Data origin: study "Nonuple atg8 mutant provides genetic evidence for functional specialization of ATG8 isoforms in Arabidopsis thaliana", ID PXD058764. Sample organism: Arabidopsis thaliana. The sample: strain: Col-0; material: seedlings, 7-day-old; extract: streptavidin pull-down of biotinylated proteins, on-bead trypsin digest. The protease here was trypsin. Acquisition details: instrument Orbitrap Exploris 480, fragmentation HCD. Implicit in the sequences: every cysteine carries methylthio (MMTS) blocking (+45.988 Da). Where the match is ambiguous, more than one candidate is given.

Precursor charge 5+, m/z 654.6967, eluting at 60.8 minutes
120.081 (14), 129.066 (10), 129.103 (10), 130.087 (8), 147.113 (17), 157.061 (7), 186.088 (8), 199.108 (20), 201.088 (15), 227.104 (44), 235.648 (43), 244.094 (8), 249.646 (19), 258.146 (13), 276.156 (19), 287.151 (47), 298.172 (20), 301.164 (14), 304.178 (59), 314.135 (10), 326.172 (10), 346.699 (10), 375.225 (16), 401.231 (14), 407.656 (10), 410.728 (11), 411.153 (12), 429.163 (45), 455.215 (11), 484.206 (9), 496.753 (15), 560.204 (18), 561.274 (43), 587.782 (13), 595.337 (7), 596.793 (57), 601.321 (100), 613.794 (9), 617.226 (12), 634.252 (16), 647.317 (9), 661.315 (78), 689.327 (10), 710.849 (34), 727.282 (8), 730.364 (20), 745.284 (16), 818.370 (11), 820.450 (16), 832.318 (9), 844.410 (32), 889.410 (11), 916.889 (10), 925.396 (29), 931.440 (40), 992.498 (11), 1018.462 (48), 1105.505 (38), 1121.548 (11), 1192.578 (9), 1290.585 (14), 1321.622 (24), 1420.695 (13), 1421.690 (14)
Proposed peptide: FRPPPPQGDEAEVPESDMGQSSSNEPEVEK
Est. probability: 99%
Competing matches: none close
Molecular formula: C137H209N37O54S
Matched intensity: 82%
Bonds covered: 20 of 29
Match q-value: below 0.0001
Protein: Hsp70-Hsp90 organizing protein 1 (HOP1, Q9LNB6)
Residues: 190-219
Protein's organism: Arabidopsis thaliana
Assigned peaks: [(147.113, "y1"), (276.156, "y2"), (375.225, "y3"), (601.321, "y5"), (301.164, "y5++"), (730.364, "y6"), (844.410, "y7"), (931.440, "y8"), (1105.505, "y10"), (1290.585, "y12"), (925.396, "y17++"), (304.178, "b2"), (401.231, "b3"), (249.646, "b4++"), (595.337, "b5"), (298.172, "b5++"), (346.699, "b6++"), (820.450, "b7"), (410.728, "b7++"), (992.498, "b9"), (496.753, "b9++"), (1121.548, "b10"), (561.274, "b10++"), (1192.578, "b11"), (596.793, "b11++"), (1321.622, "b12"), (661.315, "b12++"), (1420.695, "b13"), (710.849, "b13++"), (129.103, "y1-H2O"), (130.087, "y1-NH3"), (258.146, "y2-H2O"), (916.889, "y17-NH3++"), (287.151, "b2-NH3"), (587.782, "b11-H2O++"), (186.088, "int(QG)"), (199.108, "int(PE-CO)"), (201.088, "int(EA)"), (227.104, "int(PE)"), (244.094, "int(NE)"), (314.135, "int(PES)"), (326.172, "int(EVP)"), (429.163, "int(PESD)"), (455.215, "int(EVPE)"), (560.204, "int(PESDM)"), (617.226, "int(PESDMG)"), (120.081, "imm F"), (1421.690, "b13 isotope")]